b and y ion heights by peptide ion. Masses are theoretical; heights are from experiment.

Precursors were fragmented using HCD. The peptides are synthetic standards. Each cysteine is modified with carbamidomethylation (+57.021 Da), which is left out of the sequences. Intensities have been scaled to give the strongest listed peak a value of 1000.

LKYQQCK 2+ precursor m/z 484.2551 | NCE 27
147.113;60 y1
242.186;160 b2
307.143;70 y2
405.250;60 b3
427.713;370 y6++
435.202;60 y3
563.261;80 y4
726.324;1000 y5
854.419;70 y6

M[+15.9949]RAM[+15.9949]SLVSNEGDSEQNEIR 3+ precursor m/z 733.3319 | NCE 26
175.119;263 y1
288.203;224 y2
304.144;26 b2
305.128;26 b5++
330.177;39 y5++
361.670;290 b6++
411.204;342 b7++
417.246;105 y3
438.215;105 y7++
454.720;118 b8++
495.728;26 y8++
511.742;79 b9++
522.216;79 b4
524.239;53 y9++
531.289;290 y4
576.263;631 b10++
588.760;66 y10++
604.774;26 b11++
609.248;132 b5
645.781;105 y11++
659.347;382 y5
662.287;132 b12++
689.297;211 y12++
705.803;92 b13++
722.332;645 b6
738.832;53 y13++
788.390;290 y6
821.401;1000 b7
834.354;39 b15++
875.422;460 y7
891.375;13 b16++
908.433;303 b8
955.896;66 b17++
990.449;276 y8
1012.438;39 b18++
1022.476;132 b9
1047.470;895 y9
1151.518;118 b10
1176.513;184 y10
1208.540;13 b11
1290.556;79 y11
1323.567;13 b12
1377.588;158 y12

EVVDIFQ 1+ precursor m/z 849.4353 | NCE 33
147.076;280 y1
229.118;690 b2
294.145;650 y2
328.187;290 b3
443.214;1000 b4
556.298;160 b5

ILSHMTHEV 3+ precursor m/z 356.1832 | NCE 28
118.086;140 y1
227.175;60 b2
247.129;90 y2
377.171;1000 y6++
384.188;300 y3
410.710;30 b7++
420.687;890 y7++
477.229;530 y8++
485.235;250 y4
616.276;470 y5
753.335;240 y6
840.367;170 y7

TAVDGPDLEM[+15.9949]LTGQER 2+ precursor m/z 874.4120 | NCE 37
173.092;1000 b2
175.119;260 y1
272.160;70 b3
304.162;110 y2
387.187;40 b4
432.220;60 y3
444.209;10 b5
489.242;440 y4
590.289;490 y5
652.811;60 y11++
681.322;10 y12++
703.373;340 y6
769.373;50 b8
850.409;180 y7
979.451;220 y8
1092.535;100 y9
1207.562;50 y10
1304.615;60 y11
1361.637;70 y12
1476.663;40 y13

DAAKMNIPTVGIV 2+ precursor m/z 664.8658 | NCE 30
118.086;60 y1
187.071;90 b2
231.170;190 y2
258.108;40 b3
288.192;90 y3
372.689;20 b7++
386.203;40 b4
387.260;70 y4
421.215;70 b8++
471.739;150 b9++
517.244;60 b5
521.273;40 b10++
549.784;290 b11++
585.361;600 y6
606.326;30 b12++
631.287;140 b6
744.371;1000 b7
942.471;270 b9
1041.540;210 b10
1098.561;860 b11
1211.645;20 b12

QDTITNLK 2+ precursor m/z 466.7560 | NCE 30
147.113;210 y1
244.093;80 b2
260.197;140 y2
294.689;30 y5++
345.140;30 b3
345.213;20 y6++
374.240;160 y3
475.287;1000 y4
588.372;260 y5
689.419;270 y6
786.399;30 b7
804.446;110 y7

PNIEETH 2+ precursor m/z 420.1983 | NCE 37
156.077;1000 y1
212.103;510 b2
257.124;490 y2
325.187;70 b3
386.167;170 y3
454.230;30 b4
515.210;180 y4
628.294;120 y5
742.337;150 y6

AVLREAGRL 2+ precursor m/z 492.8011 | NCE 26
171.113;562 b2
284.197;250 b3
288.203;125 y2
351.206;62 y6++
407.748;1000 y7++
457.283;250 y8++
697.399;125 b7
701.405;312 y6
814.489;250 y7

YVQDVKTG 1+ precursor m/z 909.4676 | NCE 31
263.139;230 b2
305.182;390 y3
391.198;220 b3
404.250;160 y4
506.225;1000 b4
519.277;90 y5
605.293;250 b5
647.336;90 y6
733.388;50 b6
746.404;20 y7
834.436;270 b7

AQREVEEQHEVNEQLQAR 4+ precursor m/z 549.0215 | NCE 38
175.119;400 y1
178.606;30 b3++
200.103;60 b2
246.156;340 y2
292.661;20 b5++
356.204;120 b3
357.182;280 b6++
374.215;830 y3
485.247;100 b4
485.733;20 b8++
487.299;900 y4
554.263;460 b9++
584.315;130 b5
615.357;130 y5
618.784;1000 b10++
668.318;280 b11++
713.358;170 b6
725.339;370 b12++
744.400;20 y6
789.861;290 b13++
842.400;220 b7
853.890;50 b14++
970.459;480 b8
997.488;60 y16++
1107.518;60 b9
1236.560;40 b10

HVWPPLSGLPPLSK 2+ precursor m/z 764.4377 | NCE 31
147.113;30 y1
234.145;90 y2
237.135;810 b2
347.229;10 y3
423.214;430 b3
444.282;100 y4
494.274;20 b9++
504.808;30 y10++
520.267;30 b4
541.334;1000 y5
553.334;230 y11++
646.374;10 y12++
654.419;20 y6
711.440;50 y7
798.472;60 y8
874.457;40 b8
911.556;20 y9
987.541;100 b9
1008.609;140 y10
1105.662;570 y11
1291.741;240 y12
1390.809;10 y13

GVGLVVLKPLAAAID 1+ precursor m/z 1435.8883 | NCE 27
327.203;90 b4
426.271;520 b5
525.340;590 b6
638.424;1000 b7
670.377;280 y7
766.519;510 b8
798.472;400 y8
911.556;200 y9
976.655;240 b10
1010.624;110 y10
1047.693;440 b11
1118.730;440 b12
1189.767;490 b13
1302.851;830 b14

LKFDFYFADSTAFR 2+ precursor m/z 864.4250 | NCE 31
175.119;160 y1
242.186;650 b2
322.187;40 y2
389.255;380 b3
393.224;50 y3
494.272;70 y4
504.282;240 b4
581.304;610 y5
651.350;120 b5
696.331;290 y6
767.368;580 y7
807.883;430 y13++
814.413;120 b6
914.437;950 y8
961.482;70 b7
1032.519;30 b8
1077.500;800 y9
1224.568;600 y10
1339.595;530 y11
1486.664;1000 y12